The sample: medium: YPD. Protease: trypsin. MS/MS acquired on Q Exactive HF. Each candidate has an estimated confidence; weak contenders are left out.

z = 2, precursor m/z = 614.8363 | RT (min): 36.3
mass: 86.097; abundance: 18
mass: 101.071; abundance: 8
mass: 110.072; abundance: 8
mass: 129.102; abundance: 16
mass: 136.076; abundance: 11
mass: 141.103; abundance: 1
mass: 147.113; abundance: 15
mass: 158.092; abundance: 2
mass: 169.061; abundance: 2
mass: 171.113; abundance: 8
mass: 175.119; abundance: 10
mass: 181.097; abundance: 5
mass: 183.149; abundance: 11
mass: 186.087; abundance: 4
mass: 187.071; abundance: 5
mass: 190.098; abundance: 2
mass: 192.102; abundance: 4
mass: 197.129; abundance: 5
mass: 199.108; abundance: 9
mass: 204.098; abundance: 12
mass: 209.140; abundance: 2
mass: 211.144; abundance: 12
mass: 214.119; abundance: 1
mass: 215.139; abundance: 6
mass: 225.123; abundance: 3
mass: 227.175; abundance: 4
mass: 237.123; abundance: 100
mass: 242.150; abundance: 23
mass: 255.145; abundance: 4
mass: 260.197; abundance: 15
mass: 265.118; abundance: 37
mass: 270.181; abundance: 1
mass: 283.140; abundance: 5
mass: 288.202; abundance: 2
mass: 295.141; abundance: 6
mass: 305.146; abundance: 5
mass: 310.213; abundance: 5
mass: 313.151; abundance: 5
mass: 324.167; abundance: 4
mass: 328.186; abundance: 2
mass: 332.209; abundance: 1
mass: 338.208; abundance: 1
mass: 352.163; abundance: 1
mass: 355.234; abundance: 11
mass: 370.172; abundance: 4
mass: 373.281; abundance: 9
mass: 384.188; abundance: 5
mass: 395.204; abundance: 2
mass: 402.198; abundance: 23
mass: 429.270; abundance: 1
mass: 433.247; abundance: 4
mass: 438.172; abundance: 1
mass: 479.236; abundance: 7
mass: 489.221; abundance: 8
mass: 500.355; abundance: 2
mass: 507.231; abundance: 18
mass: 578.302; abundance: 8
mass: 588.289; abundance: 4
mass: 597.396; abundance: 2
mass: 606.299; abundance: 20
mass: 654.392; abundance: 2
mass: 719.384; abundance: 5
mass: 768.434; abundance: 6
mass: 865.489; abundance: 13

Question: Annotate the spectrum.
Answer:
imm L/I	86.10
imm H	110.07
y1-H2O	129.10
imm Y	136.08
y1	147.11
int. NA-CO	158.09
int. NA	186.09
int. VP	197.13
a2	237.12
y2	260.20
b2	265.12
int. PNA	283.14
int. SHV	324.17
int. PNAS	370.17
int. ASHV	395.20
y8++	433.25
int. PNASH	507.23
int. PNASHV	606.30
y6	654.39
y7	768.43
y8	865.49

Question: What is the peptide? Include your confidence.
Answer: TYVPNASHVIK
Estimated probability: 99%
Lower-ranked matches: none close